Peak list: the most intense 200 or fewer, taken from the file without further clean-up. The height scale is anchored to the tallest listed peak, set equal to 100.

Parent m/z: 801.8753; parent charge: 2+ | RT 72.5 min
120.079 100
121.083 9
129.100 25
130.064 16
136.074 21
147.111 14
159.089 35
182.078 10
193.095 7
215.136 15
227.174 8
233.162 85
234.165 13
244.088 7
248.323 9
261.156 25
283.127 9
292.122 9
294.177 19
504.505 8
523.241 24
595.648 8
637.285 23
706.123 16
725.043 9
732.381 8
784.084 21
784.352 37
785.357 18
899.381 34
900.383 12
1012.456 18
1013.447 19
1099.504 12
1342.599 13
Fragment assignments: 120.079 (Imm-F); 121.083 (Imm-F+i); 129.100 (y1-H2O); 147.111 (y1); 233.162 (a2); 234.165 (a2+i); 244.088 (internal EN); 261.156 (b2); 294.177 (y2); 523.241 (y5); 637.285 (y6); 784.352 (y7); 785.357 (y7+i); 899.381 (y8); 900.383 (y8+i); 1012.456 (y9); 1099.504 (y10)
Proposed peptide: FLENSLDFNGGDFK
Certainty: 99%
Runners-up: none
Chemical formula: C73H103N17O24; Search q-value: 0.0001

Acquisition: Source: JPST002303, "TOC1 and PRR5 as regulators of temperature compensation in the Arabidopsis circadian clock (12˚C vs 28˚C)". The sample analysed here came from Arabidopsis thaliana. Peptides were produced with trypsin as the protease. Fragmentation by HCD; spectra measured on Orbitrap Exploris 480.